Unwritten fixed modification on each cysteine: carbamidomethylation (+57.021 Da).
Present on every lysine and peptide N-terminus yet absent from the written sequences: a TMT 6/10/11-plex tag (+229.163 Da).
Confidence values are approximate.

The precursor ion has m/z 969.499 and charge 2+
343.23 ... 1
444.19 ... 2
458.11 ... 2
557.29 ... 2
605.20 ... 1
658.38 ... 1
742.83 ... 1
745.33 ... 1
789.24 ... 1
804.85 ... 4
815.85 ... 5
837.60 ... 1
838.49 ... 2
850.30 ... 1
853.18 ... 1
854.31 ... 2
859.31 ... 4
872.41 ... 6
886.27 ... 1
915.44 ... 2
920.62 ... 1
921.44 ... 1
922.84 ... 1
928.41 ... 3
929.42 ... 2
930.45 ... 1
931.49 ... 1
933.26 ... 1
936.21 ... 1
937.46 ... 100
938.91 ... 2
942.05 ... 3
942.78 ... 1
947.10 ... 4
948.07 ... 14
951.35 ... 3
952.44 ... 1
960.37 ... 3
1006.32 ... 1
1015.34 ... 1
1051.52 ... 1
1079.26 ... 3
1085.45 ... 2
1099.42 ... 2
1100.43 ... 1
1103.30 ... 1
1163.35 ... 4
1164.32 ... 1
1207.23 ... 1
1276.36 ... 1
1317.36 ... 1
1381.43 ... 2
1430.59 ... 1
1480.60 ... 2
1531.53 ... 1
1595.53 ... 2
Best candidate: LTITSNPEM[+15.9949]TFPGER
Confidence: fairly confident, 90%
Monoisotopic mass: 1936.9767 Da
Matched intensity: 7%
Backbone bonds with an ion: 2 of 14
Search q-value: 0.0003
Protein: Protein unc-45 homolog A (UNC45A, Q9H3U1)
Residues: 715-729
Neutral mass: 1936.983 Da
Annotation:
343.23 ... 1 (unknown)
444.19 ... 2 (unknown)
458.11 ... 2 (unknown)
557.29 ... 2 (unknown)
605.20 ... 1 (unknown)
658.38 ... 1 (unknown)
742.83 ... 1 (unknown)
745.33 ... 1 (unknown)
789.24 ... 1 (unknown)
804.85 ... 4 (unknown)
815.85 ... 5 (unknown)
837.60 ... 1 (unknown)
838.49 ... 2 (unknown)
850.30 ... 1 (unknown)
853.18 ... 1 (unknown)
854.31 ... 2 (unknown)
859.31 ... 4 (b6)
872.41 ... 6 (unknown)
886.27 ... 1 (unknown)
915.44 ... 2 (unknown)
920.62 ... 1 (unknown)
921.44 ... 1 (unknown)
922.84 ... 1 (unknown)
928.41 ... 3 (a7)
929.42 ... 2 (unknown)
930.45 ... 1 (unknown)
931.49 ... 1 (unknown)
933.26 ... 1 (unknown)
936.21 ... 1 (unknown)
937.46 ... 100 (unknown)
938.91 ... 2 (unknown)
942.05 ... 3 (unknown)
942.78 ... 1 (unknown)
947.10 ... 4 (unknown)
948.07 ... 14 (unknown)
951.35 ... 3 (unknown)
952.44 ... 1 (unknown)
960.37 ... 3 (parent-18^2)
1006.32 ... 1 (unknown)
1015.34 ... 1 (unknown)
1051.52 ... 1 (unknown)
1079.26 ... 3 (y9)
1085.45 ... 2 (unknown)
1099.42 ... 2 (unknown)
1100.43 ... 1 (unknown)
1103.30 ... 1 (unknown)
1163.35 ... 4 (unknown)
1164.32 ... 1 (unknown)
1207.23 ... 1 (unknown)
1276.36 ... 1 (unknown)
1317.36 ... 1 (unknown)
1381.43 ... 2 (y12)
1430.59 ... 1 (unknown)
1480.60 ... 2 (unknown)
1531.53 ... 1 (unknown)
1595.53 ... 2 (unknown)

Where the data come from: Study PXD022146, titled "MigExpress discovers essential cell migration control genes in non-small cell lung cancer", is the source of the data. The sample was prepared from Homo sapiens. Sample details: material: cultured cells (cell lysate); medium: RPMI with 10% FBS. The sample was digested using trypsin. MS instrument: Orbitrap Fusion Lumos | fragmentation: CID. Fragment masses are of low resolution, good to about 0.5 m/z.